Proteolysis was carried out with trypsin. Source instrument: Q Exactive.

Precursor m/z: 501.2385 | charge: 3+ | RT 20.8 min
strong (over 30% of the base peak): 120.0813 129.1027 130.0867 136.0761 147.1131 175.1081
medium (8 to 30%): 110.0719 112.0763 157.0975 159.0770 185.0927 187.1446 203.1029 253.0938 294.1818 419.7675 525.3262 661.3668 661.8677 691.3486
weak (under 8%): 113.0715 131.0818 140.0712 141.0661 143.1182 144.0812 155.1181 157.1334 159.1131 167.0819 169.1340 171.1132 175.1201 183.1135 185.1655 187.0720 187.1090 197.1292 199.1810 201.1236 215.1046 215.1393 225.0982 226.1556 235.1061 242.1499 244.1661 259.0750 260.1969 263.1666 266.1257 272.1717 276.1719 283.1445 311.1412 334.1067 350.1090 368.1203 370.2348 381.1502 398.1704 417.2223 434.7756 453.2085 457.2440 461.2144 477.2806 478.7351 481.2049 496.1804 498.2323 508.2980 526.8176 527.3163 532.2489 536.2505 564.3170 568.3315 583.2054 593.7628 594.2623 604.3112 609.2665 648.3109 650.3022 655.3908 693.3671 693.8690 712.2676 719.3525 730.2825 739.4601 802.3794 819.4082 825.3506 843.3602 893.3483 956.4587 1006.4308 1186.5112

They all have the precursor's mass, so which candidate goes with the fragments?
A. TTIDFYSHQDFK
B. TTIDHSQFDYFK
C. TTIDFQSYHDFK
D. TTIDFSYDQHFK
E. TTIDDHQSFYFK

Chosen: E (TTIDDHQSFYFK). b and y ion matches: 7 for A, 9 for B, 7 for C, 7 for D and 13 for E.

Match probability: 0.99
Peak labels: 147.1131 (y1 +K), 294.1818 (y2 +F), 457.2440 (y3 +Y), 604.3112 (y4 +F), 691.3486 (y5 +S), 819.4082 (y6 +Q), 956.4587 (y7 +H), 478.7351 (y7(2+)), 536.2505 (y8(2+) +D), 1186.5112 (y9 +D), 593.7628 (y9(2+)), 650.3022 (y10(2+) +I), 203.1029 (b2 +TT), 129.1027 (y1-H2O), 130.0867 (y1-NH3), 276.1719 (y2-H2O), 802.3794 (y6-NH3), 185.0927 (b2-H2O), 175.1081 (a2), 187.1446 (internal TI-CO), 197.1292 (internal TI-H2O), 215.1393 (internal TI), 225.0982 (internal DH-CO), 235.1061 (internal SF), 253.0938 (internal DH), 266.1257 (internal HQ), 283.1445 (internal FY-CO), 311.1412 (internal FY), 368.1203 (internal DDH), 381.1502 (internal DHQ), 398.1704 (internal SFY), 481.2049 (internal IDDH), 496.1804 (internal DDHQ), 110.0719 (H immonium), 120.0813 (F immonium), 136.0761 (Y immonium), 594.2623 (y9(2+) isotope)